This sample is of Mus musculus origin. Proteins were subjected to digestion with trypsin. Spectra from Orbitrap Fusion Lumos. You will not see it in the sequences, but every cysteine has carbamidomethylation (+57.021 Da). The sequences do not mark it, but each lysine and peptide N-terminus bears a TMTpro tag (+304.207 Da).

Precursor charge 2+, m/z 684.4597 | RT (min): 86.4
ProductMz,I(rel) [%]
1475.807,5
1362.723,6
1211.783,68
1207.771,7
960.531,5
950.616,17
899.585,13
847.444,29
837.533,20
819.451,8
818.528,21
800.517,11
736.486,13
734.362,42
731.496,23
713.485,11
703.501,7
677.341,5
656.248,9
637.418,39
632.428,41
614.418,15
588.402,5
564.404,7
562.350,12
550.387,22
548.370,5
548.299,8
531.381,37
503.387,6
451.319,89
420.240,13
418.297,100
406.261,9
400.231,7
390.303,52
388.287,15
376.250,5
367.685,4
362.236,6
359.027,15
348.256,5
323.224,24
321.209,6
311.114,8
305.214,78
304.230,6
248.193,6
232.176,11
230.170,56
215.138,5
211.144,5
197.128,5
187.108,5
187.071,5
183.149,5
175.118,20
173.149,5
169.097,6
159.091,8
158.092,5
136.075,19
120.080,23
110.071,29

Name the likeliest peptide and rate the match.
1) IITVSVK (secure)

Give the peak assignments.
451.319 → y1
550.387 → y2
637.418 → y3
736.486 → y4
837.533 → y5
950.616 → y6
418.297 → b1
531.381 → b2
632.428 → b3
731.496 → b4
818.528 → b5
614.418 → b3-H2O
713.485 → b4-H2O
800.517 → b5-H2O
899.585 → b6-H2O
390.303 → a1
503.387 → a2
703.501 → a4
169.097 → int. VS-H2O
187.108 → int. VS
197.128 → int. IT-H2O
215.138 → int. IT
305.214 → intact tag